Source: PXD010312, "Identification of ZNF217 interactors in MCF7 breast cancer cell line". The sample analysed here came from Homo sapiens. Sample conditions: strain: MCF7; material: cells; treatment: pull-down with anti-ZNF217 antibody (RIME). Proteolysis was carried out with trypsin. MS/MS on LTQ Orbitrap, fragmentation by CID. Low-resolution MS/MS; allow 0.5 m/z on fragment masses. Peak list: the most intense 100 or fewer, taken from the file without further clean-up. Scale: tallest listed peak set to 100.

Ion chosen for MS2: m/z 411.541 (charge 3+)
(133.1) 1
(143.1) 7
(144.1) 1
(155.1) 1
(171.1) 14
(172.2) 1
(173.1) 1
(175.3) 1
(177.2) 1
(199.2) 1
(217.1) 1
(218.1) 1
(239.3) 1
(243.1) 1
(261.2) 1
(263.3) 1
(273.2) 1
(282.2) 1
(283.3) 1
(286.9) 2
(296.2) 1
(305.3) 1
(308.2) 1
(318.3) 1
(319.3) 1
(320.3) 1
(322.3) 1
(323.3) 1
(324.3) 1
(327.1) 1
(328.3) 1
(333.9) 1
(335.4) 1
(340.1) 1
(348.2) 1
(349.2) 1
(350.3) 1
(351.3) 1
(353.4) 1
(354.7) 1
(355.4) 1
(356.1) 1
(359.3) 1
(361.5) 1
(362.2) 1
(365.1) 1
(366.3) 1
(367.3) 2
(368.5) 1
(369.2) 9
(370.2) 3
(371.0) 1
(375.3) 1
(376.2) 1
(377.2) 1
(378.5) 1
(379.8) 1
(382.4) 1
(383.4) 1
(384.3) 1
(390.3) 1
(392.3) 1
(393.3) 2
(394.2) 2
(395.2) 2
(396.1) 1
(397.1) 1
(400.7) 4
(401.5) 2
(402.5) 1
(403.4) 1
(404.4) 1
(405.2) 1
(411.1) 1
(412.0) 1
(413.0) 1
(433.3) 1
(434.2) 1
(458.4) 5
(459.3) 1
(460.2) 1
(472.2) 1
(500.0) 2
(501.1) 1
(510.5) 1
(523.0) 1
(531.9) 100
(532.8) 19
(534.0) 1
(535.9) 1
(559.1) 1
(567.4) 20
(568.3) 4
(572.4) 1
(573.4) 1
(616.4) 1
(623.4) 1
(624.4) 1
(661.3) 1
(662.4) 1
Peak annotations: y4^2 = 286.9; y6^2 = 400.7; y7^2 = 458.4; y8^2 = 531.9; y9^2 = 567.4; b2 = 171.1; a2 = 143.1
Best match: VAFDVEIHM[+15.9949]R
Reliability: firm
Next best: none
PTMs: oxidation on M9
Elemental formula: C54H85N15O16S
Calculated monoisotopic mass: 1231.6019 Da
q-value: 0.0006
From protein: Zinc finger protein 217 (ZNF217, O75362)
Residues: 139-148
Organism: Homo sapiens
Stretches of unproven order: V5-E6, I7-R10